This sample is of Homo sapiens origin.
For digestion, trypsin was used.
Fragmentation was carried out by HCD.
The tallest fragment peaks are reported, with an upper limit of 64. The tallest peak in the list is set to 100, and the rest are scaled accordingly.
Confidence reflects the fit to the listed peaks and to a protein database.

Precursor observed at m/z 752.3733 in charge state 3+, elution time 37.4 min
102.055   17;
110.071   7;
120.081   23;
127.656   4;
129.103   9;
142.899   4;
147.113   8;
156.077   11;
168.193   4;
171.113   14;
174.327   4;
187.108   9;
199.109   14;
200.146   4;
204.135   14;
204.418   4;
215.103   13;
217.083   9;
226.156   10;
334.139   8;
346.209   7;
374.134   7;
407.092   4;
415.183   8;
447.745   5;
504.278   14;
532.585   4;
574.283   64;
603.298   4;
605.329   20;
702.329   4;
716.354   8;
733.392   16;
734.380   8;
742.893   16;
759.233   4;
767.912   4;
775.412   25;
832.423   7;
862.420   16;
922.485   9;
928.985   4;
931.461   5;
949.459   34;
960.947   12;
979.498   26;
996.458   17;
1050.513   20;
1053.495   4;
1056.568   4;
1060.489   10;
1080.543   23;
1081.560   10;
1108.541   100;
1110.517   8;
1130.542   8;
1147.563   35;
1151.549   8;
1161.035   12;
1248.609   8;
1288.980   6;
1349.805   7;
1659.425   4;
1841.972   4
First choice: FSLRAAEFGEPTSEQTGTAAGK (high)
Modifications: none; Molecular formula: C97H151N27O35; Calculated monoisotopic mass: 2254.0866 Da; Mass error: +5.1 ppm; Matched intensity: 69%; Protein: Supervillin (SVIL, O95425); Taxon: Homo sapiens; Neutral mass: 2254.098 Da
Peaks accounted for: {"1108.541": "b_10", "574.283": "y_12(2+)", "1147.563": "y_12", "949.459": "y_10", "979.498": "b_9", "775.412": "b_7", "1080.543": "a_10", "120.081": "imm. F", "1050.513": "y_11", "605.329": "y_7", "102.055": "imm. E", "733.392": "y_8", "862.420": "y_9", "204.135": "y_2", "504.278": "y_6", "199.109": "internal PT", "171.113": "internal PT-CO", "922.485": "b_8", "187.108": "y_2-NH3", "217.083": "internal SE", "129.103": "y_1-H2O", "716.354": "y_8-NH3", "334.139": "internal EFG", "147.113": "y_1", "1130.542": "y_12-NH3", "415.183": "internal EPTS", "346.209": "y_4", "931.461": "y_10-H2O", "603.298": "b_11(2+)"}